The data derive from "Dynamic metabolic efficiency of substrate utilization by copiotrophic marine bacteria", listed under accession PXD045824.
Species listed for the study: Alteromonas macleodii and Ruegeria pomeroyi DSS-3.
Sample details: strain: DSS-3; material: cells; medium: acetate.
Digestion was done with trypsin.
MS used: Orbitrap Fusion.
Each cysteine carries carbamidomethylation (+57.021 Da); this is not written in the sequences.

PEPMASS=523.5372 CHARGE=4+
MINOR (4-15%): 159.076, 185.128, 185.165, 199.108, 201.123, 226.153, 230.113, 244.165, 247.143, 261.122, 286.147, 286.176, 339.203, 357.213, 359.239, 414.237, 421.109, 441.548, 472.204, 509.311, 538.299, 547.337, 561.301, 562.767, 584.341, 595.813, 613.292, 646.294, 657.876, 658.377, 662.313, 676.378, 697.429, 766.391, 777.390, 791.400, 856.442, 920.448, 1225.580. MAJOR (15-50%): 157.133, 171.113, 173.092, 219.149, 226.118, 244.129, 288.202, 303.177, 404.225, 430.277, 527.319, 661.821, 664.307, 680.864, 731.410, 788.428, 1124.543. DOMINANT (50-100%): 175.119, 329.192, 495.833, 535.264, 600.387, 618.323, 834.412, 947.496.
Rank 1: KPYTAGLGLDKLGIEMTQR
How sure: high, 99%
PTMs: none; Calculated monoisotopic mass: 2090.1194 Da; Error: +0.1 ppm; Cleavages seen: 15 of 18; Source protein: Dihydrolipoyl dehydrogenase (lpdA, Q5LXD1); Neutral mass: 2090.120 Da; Order taken from the database: K1-P2, Y3-A5
Marked peaks: 171.113 [internal GL], 173.092 [internal TA], 175.119 [y1], 226.153 [b2], 230.113 [internal TQ], 244.129 [internal DK], 261.122 [internal PY], 303.177 [y2], 357.213 [internal LDK], 404.225 [y3], 414.237 [internal GLDK], 535.264 [y4], 538.299 [y9²⁺], 561.301 [b5], 595.813 [y10²⁺], 618.323 [b6], 646.294 [y5-H2O], 657.876 [b13²⁺], 658.377 [b13²⁺ 13C], 664.307 [y5], 680.864 [y12²⁺], 731.410 [b7], 777.390 [y6], 788.428 [b8], 834.412 [y7], 947.496 [y8]
Likely co-fragmented peptide: VFPTGFEDEFRPK (3+, m/z 523.60): 244.165 [y2], 247.143 [b2], 547.337 [y4], 676.378 [y5], 791.400 [y6], 920.448 [y7], 1225.580 [y10]